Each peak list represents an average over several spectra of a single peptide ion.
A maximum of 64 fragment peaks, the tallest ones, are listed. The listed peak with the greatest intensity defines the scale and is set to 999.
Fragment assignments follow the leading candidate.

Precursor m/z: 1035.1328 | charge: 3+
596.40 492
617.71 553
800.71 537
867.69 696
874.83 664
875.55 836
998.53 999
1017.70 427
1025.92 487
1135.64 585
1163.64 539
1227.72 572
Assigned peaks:
y7: 875.55
b5: 596.40
b9: 998.53
b10: 1135.64
b16++: 874.83
Sequences that fit:
- ELSEHTSDVHVQSDALEGM(+15.99)FTFYDTTK - toss-up

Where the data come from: Source organism: Zea mays. MS/MS fragmentation: HCD. The fragment scans are low resolution (about ±0.5 m/z).